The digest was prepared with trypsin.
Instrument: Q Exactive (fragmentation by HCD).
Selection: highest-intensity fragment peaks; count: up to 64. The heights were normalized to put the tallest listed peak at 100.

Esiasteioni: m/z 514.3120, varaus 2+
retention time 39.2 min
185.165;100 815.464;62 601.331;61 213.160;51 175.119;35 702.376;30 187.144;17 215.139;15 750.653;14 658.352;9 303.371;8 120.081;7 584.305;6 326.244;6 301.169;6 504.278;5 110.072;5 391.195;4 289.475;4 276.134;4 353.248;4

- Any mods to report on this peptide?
  No, nothing to report.

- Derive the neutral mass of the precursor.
  It is 1026.609 Da, since (m/z − 1.00728) × 2 gives that value.

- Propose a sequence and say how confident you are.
  LVITPLTDR [confident, 99%]

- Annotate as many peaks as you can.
  y1 (175.12); y3 (391.20); y4 (504.28); y5 (601.33); y5^2 (301.17); y6 (702.38); y7 (815.46); b2 (213.16); b3 (326.24); y5-17 (584.31); a2 (185.17); internal IT-28 (187.14); internal IT (215.14)

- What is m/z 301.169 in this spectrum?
  At m/z 301.169: y5^2, corresponding to the last 5 residues (PLTDR), charge 2+.

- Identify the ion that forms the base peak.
  Identity of m/z 185.165: a2 - the first 2 residues (LV), charge 1+, minus CO.

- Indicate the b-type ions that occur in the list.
  b2 and b3.